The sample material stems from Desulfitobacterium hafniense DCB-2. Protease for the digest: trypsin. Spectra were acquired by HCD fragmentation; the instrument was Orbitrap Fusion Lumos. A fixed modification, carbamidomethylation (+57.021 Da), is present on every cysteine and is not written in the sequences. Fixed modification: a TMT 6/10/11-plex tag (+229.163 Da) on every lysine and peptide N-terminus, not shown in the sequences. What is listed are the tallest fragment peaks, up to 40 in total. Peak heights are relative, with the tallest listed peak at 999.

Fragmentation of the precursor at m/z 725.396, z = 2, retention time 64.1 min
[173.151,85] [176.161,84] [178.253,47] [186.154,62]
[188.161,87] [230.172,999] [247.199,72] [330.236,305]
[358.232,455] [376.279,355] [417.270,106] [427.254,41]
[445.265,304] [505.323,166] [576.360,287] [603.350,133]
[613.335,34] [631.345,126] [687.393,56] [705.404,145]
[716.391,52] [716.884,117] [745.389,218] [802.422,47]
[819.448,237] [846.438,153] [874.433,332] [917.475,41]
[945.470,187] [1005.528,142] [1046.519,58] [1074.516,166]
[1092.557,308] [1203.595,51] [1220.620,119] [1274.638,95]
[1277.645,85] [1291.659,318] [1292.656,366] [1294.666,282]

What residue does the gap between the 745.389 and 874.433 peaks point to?
Difference 129.044, in line with glutamate (E) (residue mass 129.043).

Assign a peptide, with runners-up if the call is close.
QSWNEAEK (99%)

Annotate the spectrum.
230.172 is tag ion, 330.236 is a1, 358.232 is b1, 376.279 is y1, 417.270 is a2, 427.254 is b2-H2O, 445.265 is b2, 505.323 is y2, 576.360 is y3, 603.350 is a3, 613.335 is b3-H2O, 631.345 is b3, 687.393 is y4-H2O, 705.404 is y4, 716.391 is prec-H2O++, 716.884 is prec-NH3++, 745.389 is b4, 802.422 is y5-NH3, 819.448 is y5, 846.438 is a5, 874.433 is b5, 917.475 is a6, 945.470 is b6, 1005.528 is y6, 1046.519 is a7, 1074.516 is b7, 1092.557 is y7

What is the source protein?
ATP-dependent endonuclease of the OLD family-like protein (Dhaf_4449, B8FVQ2), residues 116 to 123.

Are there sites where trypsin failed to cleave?
There are none.

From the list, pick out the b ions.
b1, b2, b3, b4, b5, b6 and b7.

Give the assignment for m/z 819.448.
You are looking at y5 at m/z 819.448, which corresponds to the last 5 residues (NEAEK), charge 1+.